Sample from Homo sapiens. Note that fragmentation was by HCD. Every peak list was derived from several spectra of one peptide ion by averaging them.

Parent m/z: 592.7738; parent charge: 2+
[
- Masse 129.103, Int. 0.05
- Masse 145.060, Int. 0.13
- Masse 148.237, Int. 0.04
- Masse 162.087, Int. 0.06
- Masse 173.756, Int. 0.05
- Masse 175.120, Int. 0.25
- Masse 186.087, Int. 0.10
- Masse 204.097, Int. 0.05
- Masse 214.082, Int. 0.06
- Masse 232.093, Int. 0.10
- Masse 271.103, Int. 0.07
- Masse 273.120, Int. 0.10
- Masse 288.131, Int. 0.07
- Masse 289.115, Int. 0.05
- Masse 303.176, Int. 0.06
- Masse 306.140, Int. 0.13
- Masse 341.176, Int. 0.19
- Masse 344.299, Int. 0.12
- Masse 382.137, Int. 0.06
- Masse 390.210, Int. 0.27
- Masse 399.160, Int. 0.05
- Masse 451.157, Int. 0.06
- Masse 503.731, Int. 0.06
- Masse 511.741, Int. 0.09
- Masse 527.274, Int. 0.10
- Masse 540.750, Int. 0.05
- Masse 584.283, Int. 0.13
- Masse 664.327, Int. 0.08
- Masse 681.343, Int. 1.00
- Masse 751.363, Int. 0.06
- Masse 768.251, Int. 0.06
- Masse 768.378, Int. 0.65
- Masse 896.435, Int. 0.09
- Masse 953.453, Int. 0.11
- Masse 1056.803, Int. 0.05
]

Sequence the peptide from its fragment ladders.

The precursor ion at m/z 592.7738 carries charge 2+, so its neutral mass is 1183.533 Da.

y series, C-terminal end first, starting from the mass of water plus a proton (19.018):
y1 175.120: +156.102 = R
y2 303.176: +128.056 = Q
y3 390.210: +87.034 = S
y4 527.274: +137.064 = H
y5 584.283: +57.009 = G
y6 681.343: +97.060 = P
y7 768.378: +87.035 = S
y8 896.435: +128.057 = Q
y9 953.453: +57.018 = G
Step from the last y ion to MH+: 231.09 = maybe C + K, or C + Q; order not shown

b ladder from the N-terminus, baseline proton = 1.007:
b2 145.060: +144.053 = maybe G + S; order not shown
b3 232.093: +87.033 = S
b4 289.115: +57.022 = G

Putting the steps together: {144.053}SGQSPGHSQR. This is not a full sequence.

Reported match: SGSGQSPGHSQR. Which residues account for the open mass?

- SG: calculated 144.053, observed 144.053
Total: 1183.533 Da calculated, 1183.533 Da from the precursor.

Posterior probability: 0.99
Labelled peaks:
b2: 145.060
y1: 175.120
int(GQ): 186.087
a3: 204.097
b3-H2O: 214.082
b3: 232.093
b4-H2O: 271.103
int(SGQ): 273.120
b4: 289.115
y2: 303.176
y6^2+: 341.176
y3: 390.210
b5-H2O: 399.160
y10-H2O^2+: 511.741
y4: 527.274
y11-NH3^2+: 540.750
y5: 584.283
y6-NH3: 664.327
y6: 681.343
y7: 768.378
y8: 896.435
y9: 953.453